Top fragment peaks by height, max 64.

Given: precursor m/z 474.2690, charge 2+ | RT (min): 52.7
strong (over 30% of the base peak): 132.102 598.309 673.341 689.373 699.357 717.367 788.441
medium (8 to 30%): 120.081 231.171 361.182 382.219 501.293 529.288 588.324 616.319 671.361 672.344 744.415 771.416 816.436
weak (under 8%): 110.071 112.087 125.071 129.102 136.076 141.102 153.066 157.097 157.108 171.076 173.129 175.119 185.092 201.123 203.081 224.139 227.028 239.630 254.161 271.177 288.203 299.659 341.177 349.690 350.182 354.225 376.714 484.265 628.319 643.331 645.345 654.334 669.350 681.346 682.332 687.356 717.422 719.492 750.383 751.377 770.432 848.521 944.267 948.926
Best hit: RPGAFSTVL
Confidence: 99%
Lower-ranked matches: nothing close
Chemical formula: C43H70N12O12
Calculated mass: 946.5236 Da
Backbone bonds with an ion: 6 of 8
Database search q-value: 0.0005
Observed mass: 946.523 Da
Identified fragments:
immonium R-NH3 112.087
immonium F 120.081
y1+ 132.102
internal TV-CO 173.129
internal TV 201.123
y2+ 231.171
b2+ 254.161
b6-H2O++ 299.659
b7-H2O++ 350.182
a4+ 354.225
b4+ 382.219
a5+ 501.293
b5+ 529.288
a6+ 588.324
b6-H2O+ 598.309
b6+ 616.319
a7+ 689.373
b7-H2O+ 699.357
b7+ 717.367
a8+ 788.441
b8+ 816.436

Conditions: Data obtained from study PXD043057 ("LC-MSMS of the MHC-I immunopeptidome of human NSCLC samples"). Source organism: Homo sapiens. Sample conditions: material: lung tumor tissue; clinical group: non-small cell lung carcinoma; extract: MHC class I immunoprecipitation (W6/32), eluted peptides. Digestion enzyme: none used. Mass spectrometer: orbitrap.